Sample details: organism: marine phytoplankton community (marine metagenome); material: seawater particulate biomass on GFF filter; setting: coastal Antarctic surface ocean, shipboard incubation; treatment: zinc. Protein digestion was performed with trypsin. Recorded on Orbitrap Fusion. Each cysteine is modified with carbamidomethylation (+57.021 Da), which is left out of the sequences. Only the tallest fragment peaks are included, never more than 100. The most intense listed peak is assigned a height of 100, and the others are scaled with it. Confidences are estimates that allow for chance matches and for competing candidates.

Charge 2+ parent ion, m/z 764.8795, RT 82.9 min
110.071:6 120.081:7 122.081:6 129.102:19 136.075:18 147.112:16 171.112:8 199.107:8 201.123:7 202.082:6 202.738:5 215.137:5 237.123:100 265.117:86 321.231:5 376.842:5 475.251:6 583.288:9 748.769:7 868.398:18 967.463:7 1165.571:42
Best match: TYVPTVYTEEQAK (99%)
Elemental formula: C69H105N15O24 | Monoisotopic mass: 1527.7457 Da | Bonds covered: 6 of 12 | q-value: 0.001
Annotation: [(129.102, "y1-H2O+"), (136.075, "immonium Y"), (147.112, "y1+"), (171.112, "internal PT-CO"), (199.107, "internal PT"), (201.123, "y2-NH3+"), (237.123, "a2+"), (265.117, "b2+"), (475.251, "y4+"), (583.288, "y10++"), (868.398, "y7+"), (967.463, "y8+"), (1165.571, "y10+")]